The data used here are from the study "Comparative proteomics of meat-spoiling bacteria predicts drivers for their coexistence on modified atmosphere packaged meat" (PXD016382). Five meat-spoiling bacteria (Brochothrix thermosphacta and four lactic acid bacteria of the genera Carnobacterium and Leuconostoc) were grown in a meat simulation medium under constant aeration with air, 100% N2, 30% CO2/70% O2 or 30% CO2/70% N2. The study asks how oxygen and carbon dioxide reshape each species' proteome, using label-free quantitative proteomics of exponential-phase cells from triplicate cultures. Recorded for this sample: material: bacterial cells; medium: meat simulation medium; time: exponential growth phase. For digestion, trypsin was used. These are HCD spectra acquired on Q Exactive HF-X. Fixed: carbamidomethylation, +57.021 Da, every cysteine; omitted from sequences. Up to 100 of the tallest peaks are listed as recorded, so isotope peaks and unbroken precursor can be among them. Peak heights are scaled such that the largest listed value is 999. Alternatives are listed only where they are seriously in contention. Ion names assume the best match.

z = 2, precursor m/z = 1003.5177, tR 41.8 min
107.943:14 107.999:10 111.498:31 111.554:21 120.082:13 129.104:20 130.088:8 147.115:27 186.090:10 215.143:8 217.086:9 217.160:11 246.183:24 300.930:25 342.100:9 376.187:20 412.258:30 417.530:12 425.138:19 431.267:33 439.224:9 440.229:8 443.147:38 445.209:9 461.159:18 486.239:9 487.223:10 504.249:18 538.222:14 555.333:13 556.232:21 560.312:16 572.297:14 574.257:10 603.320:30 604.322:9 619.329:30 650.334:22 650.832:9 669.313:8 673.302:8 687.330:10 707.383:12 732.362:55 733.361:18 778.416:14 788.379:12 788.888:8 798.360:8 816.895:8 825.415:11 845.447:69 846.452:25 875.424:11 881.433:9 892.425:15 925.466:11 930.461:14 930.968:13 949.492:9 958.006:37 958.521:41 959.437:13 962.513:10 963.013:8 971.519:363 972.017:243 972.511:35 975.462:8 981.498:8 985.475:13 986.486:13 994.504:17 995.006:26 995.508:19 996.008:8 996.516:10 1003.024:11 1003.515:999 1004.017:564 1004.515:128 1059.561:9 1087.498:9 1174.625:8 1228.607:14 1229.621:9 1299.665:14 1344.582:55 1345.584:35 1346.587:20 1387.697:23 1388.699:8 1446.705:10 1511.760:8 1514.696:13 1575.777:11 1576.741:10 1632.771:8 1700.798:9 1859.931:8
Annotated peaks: 120.08 is imm(F); 129.10 is y1-H2O; 130.09 is y1-NH3; 147.12 is y1; 246.18 is y2; 431.27 is y4; 445.21 is b4-H2O; 555.33 is b5-CH4SO; 560.31 is y5; 619.33 is b5; 650.33 is b12^2; 650.83 is b12^2 iso1; 707.38 is y6; 778.42 is y7; 788.38 is b14^2; 788.89 is b14^2 iso1; 816.90 is b15^2; 930.46 is b17^2; 930.97 is b17^2 iso1; 971.52 is parent-CH4SO^2; 972.02 is parent-CH4SO^2 iso1; 972.51 is parent-CH4SO^2 iso2; 994.50 is parent-H2O^2; 995.01 is parent-NH3^2; 995.51 is parent-NH3^2 iso1; 996.01 is parent-NH3^2 iso2; 996.52 is parent-NH3^2 iso3; 1003.52 is parent^2; 1004.02 is parent^2 iso1; 1004.52 is parent^2 iso2; 1228.61 is b11; 1229.62 is b11 iso1; 1299.67 is b12; 1387.70 is y13; 1388.70 is y13 iso1; 1446.71 is b13; 1511.76 is b14-CH4SO; 1575.78 is b14; 1632.77 is b15; 1859.93 is b17
Assignment: M(ox)TTLRPPTNAEAFEGQVK, 99%
Mods: oxidation on M1 | Molecular formula: C86H140N24O29S | Calculated monoisotopic mass: 2004.9939 Da | Cleavages seen: 8 of 17 | Source protein: DEAD-box ATP-dependent RNA helicase CshA (cshA, A0AAW9JPV5) | Location: 362-379 | Residues the ladder does not order: M1-R5, P6-E11